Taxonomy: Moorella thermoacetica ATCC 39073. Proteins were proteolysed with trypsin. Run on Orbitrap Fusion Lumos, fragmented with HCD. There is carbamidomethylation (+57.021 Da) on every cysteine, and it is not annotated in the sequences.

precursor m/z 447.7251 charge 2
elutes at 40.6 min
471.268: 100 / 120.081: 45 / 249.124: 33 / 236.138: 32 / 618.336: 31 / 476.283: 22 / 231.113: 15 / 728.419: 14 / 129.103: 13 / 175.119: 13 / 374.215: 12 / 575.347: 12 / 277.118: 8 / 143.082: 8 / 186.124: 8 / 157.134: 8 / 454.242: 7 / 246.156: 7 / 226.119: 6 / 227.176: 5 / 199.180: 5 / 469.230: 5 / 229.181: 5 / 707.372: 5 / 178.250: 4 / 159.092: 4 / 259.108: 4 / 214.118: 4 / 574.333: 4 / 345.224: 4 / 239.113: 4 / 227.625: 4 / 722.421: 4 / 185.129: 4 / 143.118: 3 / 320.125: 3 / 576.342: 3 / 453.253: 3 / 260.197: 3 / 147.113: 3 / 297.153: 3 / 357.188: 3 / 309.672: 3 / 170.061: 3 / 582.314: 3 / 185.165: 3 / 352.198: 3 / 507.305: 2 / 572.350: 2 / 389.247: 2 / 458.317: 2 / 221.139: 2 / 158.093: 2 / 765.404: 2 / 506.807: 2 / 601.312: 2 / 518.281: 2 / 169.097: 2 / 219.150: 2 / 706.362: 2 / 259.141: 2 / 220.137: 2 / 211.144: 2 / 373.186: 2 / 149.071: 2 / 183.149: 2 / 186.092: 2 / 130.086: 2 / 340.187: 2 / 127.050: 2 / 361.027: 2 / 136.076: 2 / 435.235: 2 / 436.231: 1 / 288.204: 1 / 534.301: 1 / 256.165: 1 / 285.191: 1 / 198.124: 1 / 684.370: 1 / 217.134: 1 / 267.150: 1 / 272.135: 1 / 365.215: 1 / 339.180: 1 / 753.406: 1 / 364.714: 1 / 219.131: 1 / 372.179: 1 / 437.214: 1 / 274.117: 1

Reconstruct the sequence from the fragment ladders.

From precursor m/z 447.7251 and charge 2+, the neutral mass comes to 893.436 Da.

y ladder, starting at 19.018 for water plus a proton, read from the C-terminus:
y1 175.119: +156.101 = R
y2 246.156: +71.037 = A
y3 374.215: +128.059 = Q
y4 471.268: +97.053 = P
y5 618.336: +147.068 = F
y6 765.404: +147.068 = F
Interval from the last y ion to the full peptide (MH+): 129.04 = E

Match = EFFPQAR, mass (calc.) = 893.440 Da.

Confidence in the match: 90%
Interpreted peaks: 120.081 is F immonium, 158.093 is y1-NH3, 175.119 is y1, 198.124 is internal PQ-CO, 226.119 is internal PQ, 227.625 is y4-NH3²⁺, 236.138 is y4²⁺, 246.156 is y2, 249.124 is a2, 259.108 is b2-H2O, 277.118 is b2, 309.672 is y5²⁺, 357.188 is y3-NH3, 373.186 is internal FPQ, 374.215 is y3, 454.242 is y4-NH3, 471.268 is y4, 601.312 is y5-NH3, 618.336 is y5, 765.404 is y6
Further peaks fit a co-eluting peptide: GDFVSITR (2+), giving 320.125 is b3, 476.283 is y4, 575.347 is y5, 722.421 is y6